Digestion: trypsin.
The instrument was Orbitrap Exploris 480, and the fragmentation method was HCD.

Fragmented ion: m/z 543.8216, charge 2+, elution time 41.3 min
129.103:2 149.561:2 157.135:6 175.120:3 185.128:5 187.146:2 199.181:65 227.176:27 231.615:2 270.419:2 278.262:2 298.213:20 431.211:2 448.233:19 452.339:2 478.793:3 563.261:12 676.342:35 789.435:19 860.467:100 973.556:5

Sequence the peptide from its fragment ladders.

The 2+ precursor at m/z 543.8216 corresponds to a neutral mass of 1085.629 Da.

y-ion ladder, read starting at the C-terminus, from H2O plus a proton (19.018):
y1 175.120: +156.102 = R
y3 448.233: +273.113 = a gap that could be S + W
y4 563.261: +115.028 = D
y5 676.342: +113.081 = L/I
y6 789.435: +113.093 = L/I
y7 860.467: +71.032 = A
y8 973.556: +113.089 = L/I
Mass difference, last y ion to MH+: 113.08 = L/I

b series (read from the N-terminus; start 1.007, a proton):
b2 227.176: +226.169 = a mass that would fit L/I + L/I
b3 298.213: +71.037 = A

What the steps support is LLALLD[273.113]R; they leave the rest open. I and L are not distinguished.

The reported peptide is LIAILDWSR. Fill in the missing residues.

273.113: WS, 273.111 by calculation
Whole peptide: calculated 1085.623 Da, measured 1085.629.

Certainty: near certain, 99%
Labelled peaks: 175.12: y1; 448.23: y3; 563.26: y4; 676.34: y5; 789.44: y6; 860.47: y7; 973.56: y8; 227.18: b2; 298.21: b3; 431.21: y3-NH3; 199.18: a2; 157.14: int. IA-CO; 185.13: int. IA